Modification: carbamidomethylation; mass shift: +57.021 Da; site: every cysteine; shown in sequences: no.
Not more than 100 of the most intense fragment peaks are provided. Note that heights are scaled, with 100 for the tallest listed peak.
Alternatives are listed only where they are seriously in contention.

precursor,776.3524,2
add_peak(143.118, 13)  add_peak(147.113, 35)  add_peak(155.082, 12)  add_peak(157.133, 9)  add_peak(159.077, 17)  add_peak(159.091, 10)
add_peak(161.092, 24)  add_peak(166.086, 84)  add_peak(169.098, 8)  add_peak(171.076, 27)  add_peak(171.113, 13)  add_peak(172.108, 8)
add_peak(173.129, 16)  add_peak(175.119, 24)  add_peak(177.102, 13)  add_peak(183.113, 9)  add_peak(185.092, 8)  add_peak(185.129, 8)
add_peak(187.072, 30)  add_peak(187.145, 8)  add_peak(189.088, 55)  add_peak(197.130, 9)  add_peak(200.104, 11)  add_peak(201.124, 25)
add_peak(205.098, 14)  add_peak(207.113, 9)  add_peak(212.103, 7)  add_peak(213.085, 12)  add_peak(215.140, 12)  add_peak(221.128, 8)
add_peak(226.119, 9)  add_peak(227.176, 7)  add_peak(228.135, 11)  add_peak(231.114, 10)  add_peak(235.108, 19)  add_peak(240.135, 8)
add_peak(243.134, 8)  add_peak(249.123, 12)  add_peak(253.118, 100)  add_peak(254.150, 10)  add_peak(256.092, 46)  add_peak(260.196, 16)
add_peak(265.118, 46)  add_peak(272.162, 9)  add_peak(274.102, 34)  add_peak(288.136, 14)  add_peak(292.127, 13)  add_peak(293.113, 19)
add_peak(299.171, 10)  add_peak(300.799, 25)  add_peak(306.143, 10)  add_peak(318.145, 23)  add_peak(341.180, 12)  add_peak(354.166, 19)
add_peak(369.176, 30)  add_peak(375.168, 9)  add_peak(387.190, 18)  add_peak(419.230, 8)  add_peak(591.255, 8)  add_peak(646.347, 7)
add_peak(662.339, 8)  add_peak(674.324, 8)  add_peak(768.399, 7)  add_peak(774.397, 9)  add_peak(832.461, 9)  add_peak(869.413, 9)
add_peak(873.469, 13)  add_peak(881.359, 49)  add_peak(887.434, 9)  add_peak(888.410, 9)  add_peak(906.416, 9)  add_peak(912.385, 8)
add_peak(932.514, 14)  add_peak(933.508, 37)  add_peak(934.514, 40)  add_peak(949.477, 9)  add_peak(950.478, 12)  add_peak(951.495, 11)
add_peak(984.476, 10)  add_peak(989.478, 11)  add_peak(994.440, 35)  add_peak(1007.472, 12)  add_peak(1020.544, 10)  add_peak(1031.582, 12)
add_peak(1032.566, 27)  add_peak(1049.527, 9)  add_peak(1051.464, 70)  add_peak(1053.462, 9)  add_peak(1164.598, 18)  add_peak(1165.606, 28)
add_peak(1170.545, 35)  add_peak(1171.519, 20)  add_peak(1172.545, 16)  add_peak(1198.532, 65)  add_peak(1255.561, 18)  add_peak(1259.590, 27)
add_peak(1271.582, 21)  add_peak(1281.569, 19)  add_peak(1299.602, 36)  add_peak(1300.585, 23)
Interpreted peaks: y1 at 166.086, y2-H2O at 235.108, y2 at 253.118, a2 at 265.118, GFT-H2O internal at 288.136, b2 at 293.113, GFT internal at 306.143, y3 at 354.166, LGFT internal at 419.230, b10-NH3^2 at 591.255, b7 at 881.359, b8 at 994.440, b9 at 1051.464, a10 at 1170.545, y10 at 1172.545, b10 at 1198.532, y11 at 1259.590, a11 at 1271.582, b11-H2O at 1281.569, b11 at 1299.602
Likeliest peptide: YESDRTELGFTSF
Confidence: 99%
Mods: none | Molecular formula: C69H98N16O25 | Cleavages seen: 8 of 12 | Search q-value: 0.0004 | Taxon: Rattus norvegicus | Neutral mass: 1550.690 Da | Peptide ends: one end was not made by the enzyme

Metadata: Sample source (organism): Rattus norvegicus. The sample: strain: Sprague-Dawley; material: liver; treatment: none (standard diet alone); dose: 0 mg/kg body weight; medium: standard diet; time: 12 weeks. Cleavage enzyme: trypsin. For these measurements the instrument was Q Exactive and fragmentation was done by HCD.